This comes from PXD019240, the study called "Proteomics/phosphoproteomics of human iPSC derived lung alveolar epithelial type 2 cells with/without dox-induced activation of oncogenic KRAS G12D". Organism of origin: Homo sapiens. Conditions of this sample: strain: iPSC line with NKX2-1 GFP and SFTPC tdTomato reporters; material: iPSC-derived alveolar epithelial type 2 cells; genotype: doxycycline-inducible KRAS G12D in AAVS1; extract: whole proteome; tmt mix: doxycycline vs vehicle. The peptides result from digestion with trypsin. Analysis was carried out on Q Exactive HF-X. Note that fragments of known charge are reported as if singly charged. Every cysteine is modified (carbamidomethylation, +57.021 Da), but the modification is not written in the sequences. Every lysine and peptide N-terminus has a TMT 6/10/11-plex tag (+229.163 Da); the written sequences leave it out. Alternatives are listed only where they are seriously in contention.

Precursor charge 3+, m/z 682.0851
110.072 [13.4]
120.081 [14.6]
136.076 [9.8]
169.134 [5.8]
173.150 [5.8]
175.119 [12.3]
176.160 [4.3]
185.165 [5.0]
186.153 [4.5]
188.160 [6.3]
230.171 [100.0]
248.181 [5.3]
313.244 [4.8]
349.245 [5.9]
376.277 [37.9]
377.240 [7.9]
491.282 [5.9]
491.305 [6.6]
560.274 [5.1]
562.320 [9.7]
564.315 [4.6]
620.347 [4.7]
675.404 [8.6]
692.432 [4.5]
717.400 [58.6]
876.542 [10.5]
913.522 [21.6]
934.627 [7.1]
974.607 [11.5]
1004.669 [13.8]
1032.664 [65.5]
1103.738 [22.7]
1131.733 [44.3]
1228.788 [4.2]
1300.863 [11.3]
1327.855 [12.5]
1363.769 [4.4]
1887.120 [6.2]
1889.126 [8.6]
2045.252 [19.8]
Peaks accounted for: y1 at 376.277; y2 at 491.305; y3 at 620.347; y4 at 717.400; y6 at 913.522; b1 at 377.240; b2 at 491.282; b3 at 562.320; b4 at 675.404; b5 at 1032.664; b6 at 1131.733; b7 at 1228.788; b8 at 1327.855; a1 at 349.245; a5 at 1004.669; a6 at 1103.738; Imm-F at 120.081; cleaved tag at 230.171
Interpretation: FNALKVPVPEDK (prob. 0.99)
Mods: only the fixed ones
Elemental formula: C87[13C]12H161N18[15N]3O24
Share of listed intensity explained: 72%
Bond coverage: 11 of 11
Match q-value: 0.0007
Organism: Homo sapiens
Neutral mass: 2043.233 Da
Order not fixed by the main ion series: none